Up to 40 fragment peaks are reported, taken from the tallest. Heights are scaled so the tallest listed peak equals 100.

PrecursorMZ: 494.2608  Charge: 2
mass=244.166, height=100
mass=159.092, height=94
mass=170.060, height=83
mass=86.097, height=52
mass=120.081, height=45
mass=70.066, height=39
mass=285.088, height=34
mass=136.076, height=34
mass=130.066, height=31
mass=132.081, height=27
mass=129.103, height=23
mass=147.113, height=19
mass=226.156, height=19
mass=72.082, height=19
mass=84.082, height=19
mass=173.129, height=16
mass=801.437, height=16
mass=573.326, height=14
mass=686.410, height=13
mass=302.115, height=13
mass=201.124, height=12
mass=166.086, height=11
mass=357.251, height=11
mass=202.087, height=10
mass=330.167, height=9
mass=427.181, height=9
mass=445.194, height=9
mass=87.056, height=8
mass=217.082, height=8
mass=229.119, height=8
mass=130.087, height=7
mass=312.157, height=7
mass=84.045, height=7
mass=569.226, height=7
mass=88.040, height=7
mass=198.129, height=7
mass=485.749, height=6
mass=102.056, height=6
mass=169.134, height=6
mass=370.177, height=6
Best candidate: WDLSELPK
Confidence in the match: confident
Mods: none; Matched intensity: 61%; Protein: Probable ATP-dependent RNA helicase DDX17 (DDX17, Q92841); Protein positions: 122-129; Organism: Homo sapiens
Ions assigned:
| m/z | ion |
|---|---|
| 244.166 | y2 |
| 159.092 | imm. W |
| 86.097 | imm. L/I |
| 70.066 | imm. P |
| 129.103 | y1-H2O |
| 147.113 | y1 |
| 226.156 | y2-H2O |
| 84.082 | imm. K-NH3 |
| 173.129 | internal-LS-CO |
| 801.437 | y7 |
| 573.326 | y5 |
| 686.410 | y6 |
| 302.115 | b2 |
| 201.124 | internal-LS |
| 357.251 | y3 |
| 330.167 | internal-LSE |
| 445.194 | internal-DLSE |
| 217.082 | internal-SE |
| 229.119 | internal-DL |
| 130.087 | y1-NH3 |
| 312.157 | internal-LSE-H2O |
| 84.045 | imm. E-H2O |
| 88.040 | imm. D |
| 485.749 | precursor-NH3++ |
| 102.056 | imm. E |

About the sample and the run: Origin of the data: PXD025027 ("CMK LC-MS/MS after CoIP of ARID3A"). Derived from Homo sapiens. The sample: strain: CMK; health: myeloid leukemia of Down syndrome (cell line); extract: anti-ARID3A pull-down. Proteins were cut into peptides with trypsin. The instrument in this experiment was Q Exactive HF; ions were fragmented by HCD.